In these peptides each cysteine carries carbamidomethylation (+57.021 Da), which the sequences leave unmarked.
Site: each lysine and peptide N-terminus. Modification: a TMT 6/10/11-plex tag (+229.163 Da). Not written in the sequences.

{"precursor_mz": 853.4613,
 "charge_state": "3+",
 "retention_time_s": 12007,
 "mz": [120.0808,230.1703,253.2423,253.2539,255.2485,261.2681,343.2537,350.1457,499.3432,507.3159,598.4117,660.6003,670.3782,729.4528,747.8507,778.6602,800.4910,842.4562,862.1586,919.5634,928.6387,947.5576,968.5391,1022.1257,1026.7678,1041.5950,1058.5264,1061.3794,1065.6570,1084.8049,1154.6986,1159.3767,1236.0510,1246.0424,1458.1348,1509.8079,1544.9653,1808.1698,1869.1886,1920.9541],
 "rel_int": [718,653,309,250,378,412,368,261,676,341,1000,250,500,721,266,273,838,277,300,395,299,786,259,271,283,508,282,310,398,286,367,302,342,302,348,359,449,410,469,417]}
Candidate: IGVVMAFIPSESDELAYMK 90%
Mods: only the fixed ones
Monoisotopic mass: 2557.3578 Da
Explained intensity: 42%
Protein's organism: Mytilus galloprovincialis
Cleavage: one end was not made by the enzyme
Order not fixed by the main ion series: G2-V3, I8-A16, M18-K19
Assignments:
ion	m/z
immonium F	120.0808
tag ion	230.1703
b(1)	343.2537
b(3)	499.3432
y(2)	507.3159
b(4)	598.4117
y(3)	670.3782
b(5)	729.4528
b(6)	800.4910
a(7)	919.5634
b(7)	947.5576

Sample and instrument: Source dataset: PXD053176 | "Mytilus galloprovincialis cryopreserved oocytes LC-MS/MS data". Sample source (organism): Mytilus galloprovincialis. The study tests how two cryoprotectants, dimethyl sulfoxide and ethylene glycol, affect Mediterranean mussel oocytes, either alone with flash freezing or followed by monitored slow freezing, against seawater controls. Oocytes from four females were split into five treatments. The 20 samples were TMT-labelled and pooled, so each run holds a mix of conditions. Conditions of this sample: material: oocytes; multiplexed conditions: seawater control, DMSO 1.5 M, ethylene glycol 1.5 M, each cryoprotectant with flash freezing or monitored slow freezing; fraction: 7. Cleavage enzyme: trypsin. Data acquired on LTQ Orbitrap Elite.